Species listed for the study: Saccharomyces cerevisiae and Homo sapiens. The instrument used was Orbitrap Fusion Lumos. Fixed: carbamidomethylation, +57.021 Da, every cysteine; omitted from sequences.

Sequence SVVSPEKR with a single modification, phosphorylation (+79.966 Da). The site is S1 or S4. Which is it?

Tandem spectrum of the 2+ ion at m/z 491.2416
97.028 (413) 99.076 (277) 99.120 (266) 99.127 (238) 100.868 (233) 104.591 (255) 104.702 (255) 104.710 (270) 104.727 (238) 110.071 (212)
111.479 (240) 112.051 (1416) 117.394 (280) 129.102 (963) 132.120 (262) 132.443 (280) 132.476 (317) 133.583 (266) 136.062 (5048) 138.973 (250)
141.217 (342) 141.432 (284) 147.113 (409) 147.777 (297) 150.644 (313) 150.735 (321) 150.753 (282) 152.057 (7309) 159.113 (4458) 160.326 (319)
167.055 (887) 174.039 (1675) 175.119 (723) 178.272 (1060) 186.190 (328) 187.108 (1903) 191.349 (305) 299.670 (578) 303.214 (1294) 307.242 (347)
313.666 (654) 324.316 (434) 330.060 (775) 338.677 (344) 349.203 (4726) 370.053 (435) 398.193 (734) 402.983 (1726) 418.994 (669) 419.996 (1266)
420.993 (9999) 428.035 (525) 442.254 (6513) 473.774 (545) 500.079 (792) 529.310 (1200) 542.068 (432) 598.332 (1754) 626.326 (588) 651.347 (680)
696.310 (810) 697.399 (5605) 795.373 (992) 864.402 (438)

A fit to b2 at 187.108, y5 at 696.310 and y6 at 795.373 is obtained with S4 and not with S1. Site: S4. Peptide: SVVS[+79.9663]PEKR.

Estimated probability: 0.99
Ion assignments: 442.254 [precursor-H3PO4++] | 697.399 [y6-H3PO4] | 349.203 [y6-H3PO4++] | 159.113 [a2] | 187.108 [b2] | 598.332 [y5-H3PO4] | 303.214 [y2] | 529.310 [y4] | 795.373 [y6] | 696.310 [y5] | 398.193 [y6++] | 175.119 [y1] | 299.670 [y5-H3PO4++]